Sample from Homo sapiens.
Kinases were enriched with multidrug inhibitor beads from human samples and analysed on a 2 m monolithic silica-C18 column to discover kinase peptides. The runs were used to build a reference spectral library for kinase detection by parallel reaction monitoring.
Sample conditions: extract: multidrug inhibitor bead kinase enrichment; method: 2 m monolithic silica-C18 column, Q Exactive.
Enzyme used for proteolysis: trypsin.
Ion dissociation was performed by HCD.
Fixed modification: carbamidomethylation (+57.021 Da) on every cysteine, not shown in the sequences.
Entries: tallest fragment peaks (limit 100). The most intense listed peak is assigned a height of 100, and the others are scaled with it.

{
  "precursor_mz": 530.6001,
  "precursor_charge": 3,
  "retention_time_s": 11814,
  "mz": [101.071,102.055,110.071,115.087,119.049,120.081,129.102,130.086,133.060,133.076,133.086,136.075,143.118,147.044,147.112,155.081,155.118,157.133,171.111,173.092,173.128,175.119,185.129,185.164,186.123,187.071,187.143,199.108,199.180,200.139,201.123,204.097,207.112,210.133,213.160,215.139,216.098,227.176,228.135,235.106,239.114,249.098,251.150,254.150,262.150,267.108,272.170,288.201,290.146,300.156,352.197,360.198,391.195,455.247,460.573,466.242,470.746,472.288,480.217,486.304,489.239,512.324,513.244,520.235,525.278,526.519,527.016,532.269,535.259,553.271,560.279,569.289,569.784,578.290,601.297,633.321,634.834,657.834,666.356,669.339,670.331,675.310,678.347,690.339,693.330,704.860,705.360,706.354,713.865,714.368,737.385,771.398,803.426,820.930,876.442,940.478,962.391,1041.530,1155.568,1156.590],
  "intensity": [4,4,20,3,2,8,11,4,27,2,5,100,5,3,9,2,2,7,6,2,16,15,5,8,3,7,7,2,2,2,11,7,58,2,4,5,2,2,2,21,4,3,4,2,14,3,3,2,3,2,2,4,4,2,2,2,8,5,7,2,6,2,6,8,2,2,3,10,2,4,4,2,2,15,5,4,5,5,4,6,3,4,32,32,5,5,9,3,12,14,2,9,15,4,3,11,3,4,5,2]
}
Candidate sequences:
1) YASINTHLGIEQ[+0.9840]SR (confidence 99%)
Molecular formula: C68H108N20O24 | Monoisotopic mass: 1588.7845 Da | Error: -3.8 ppm | Bond coverage: 13 of 13 | Observed mass: 1588.778 Da
Fragment assignments: {"102.06": "imm(E)", "110.07": "imm(H)", "136.08": "imm(Y)", "143.12": "int(LG-CO)", "171.11": "int(LG)", "173.13": "int(SI-CO)", "175.12": "y1", "200.14": "int(IN-CO)", "201.12": "int(SI)", "207.11": "a2", "216.10": "int(NT)", "228.14": "int(IN)", "235.11": "b2", "239.11": "int(TH)", "251.15": "int(HL)", "262.15": "y2", "300.16": "int(GIE)", "352.20": "int(THL)", "391.20": "y3", "466.24": "int(INTH)", "470.75": "y8 2+", "520.24": "y4", "569.29": "y10-H2O 2+", "569.78": "y10-NH3 2+", "578.29": "y10 2+", "633.32": "y5", "634.83": "y11 2+", "669.34": "y12-H2O 2+", "678.35": "y12 2+", "690.34": "y6", "704.86": "y13-H2O 2+", "705.36": "y13-NH3 2+", "713.87": "y13 2+", "714.37": "y13 2+ isotope", "803.43": "y7", "940.48": "y8", "1041.53": "y9", "1155.57": "y10"}